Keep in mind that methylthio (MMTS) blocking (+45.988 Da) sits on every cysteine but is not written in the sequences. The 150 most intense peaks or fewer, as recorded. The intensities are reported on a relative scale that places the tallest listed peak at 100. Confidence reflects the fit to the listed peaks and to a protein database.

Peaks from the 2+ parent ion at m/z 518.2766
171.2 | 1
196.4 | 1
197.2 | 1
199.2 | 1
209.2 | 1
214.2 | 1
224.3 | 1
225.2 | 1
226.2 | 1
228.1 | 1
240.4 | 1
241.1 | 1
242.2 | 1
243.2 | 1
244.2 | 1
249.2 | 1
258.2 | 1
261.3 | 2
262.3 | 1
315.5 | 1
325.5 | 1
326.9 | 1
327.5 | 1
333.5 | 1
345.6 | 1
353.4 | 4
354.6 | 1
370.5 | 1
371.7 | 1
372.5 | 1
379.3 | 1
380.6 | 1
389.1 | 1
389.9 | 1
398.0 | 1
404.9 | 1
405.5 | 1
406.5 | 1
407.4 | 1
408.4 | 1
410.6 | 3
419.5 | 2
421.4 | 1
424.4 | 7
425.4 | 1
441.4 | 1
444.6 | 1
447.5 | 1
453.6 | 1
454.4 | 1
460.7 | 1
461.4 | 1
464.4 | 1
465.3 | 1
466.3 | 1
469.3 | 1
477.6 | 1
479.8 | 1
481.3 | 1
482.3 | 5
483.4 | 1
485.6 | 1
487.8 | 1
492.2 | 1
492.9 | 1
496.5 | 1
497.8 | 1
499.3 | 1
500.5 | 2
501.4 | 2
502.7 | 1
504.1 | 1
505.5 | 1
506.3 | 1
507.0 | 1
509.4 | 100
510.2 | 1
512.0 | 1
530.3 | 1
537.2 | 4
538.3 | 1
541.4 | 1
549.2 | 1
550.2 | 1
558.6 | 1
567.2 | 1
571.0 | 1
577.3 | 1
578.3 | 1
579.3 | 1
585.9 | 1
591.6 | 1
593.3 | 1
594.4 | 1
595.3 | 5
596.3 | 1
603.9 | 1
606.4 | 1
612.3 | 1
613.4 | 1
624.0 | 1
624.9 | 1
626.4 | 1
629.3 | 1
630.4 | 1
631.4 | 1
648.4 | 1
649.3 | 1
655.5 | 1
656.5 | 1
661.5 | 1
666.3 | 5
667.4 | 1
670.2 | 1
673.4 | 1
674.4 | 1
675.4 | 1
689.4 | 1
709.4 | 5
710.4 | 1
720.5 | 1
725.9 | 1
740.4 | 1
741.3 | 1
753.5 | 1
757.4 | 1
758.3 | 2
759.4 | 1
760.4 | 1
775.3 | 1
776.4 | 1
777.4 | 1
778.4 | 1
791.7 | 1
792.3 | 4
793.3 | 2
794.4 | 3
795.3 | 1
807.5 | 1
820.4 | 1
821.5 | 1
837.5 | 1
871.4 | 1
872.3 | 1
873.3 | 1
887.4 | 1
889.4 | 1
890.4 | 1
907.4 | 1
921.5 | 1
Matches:
#1 QLQELYNK 0.99
Mods: none
Theoretical neutral mass: 1034.5397 Da
Matched intensity: 69%
Backbone bonds with an ion: 5 of 7
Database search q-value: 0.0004
Order not fixed by the main ion series: Q1-L2, N7-K8
Annotation: 509.4 p-H2O++ | 424.4 y3+ | 666.3 y5+ | 595.3 b5-NH3+ | 482.3 b4-NH3+ | 537.2 y4+ | 353.4 b3-NH3+ | 794.4 y6+ | 261.3 y2+ | 667.4 y5+ isotope | 596.3 b5-NH3+ isotope | 483.4 b4-NH3+ isotope | 538.3 y4+ isotope | 425.4 y3+ isotope | 795.3 y6+ isotope | 354.6 b3-NH3+ isotope

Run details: Species of origin: Bemisia tabaci. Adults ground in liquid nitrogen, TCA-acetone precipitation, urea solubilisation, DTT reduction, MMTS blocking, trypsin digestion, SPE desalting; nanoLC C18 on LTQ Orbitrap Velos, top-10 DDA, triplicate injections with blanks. The sample: material: whole adult insects; medium: cotton seedlings. The peptides result from digestion with trypsin. The measurements were made on LTQ Orbitrap Velos. Fragments were measured at unit resolution, so match them within 0.5 m/z.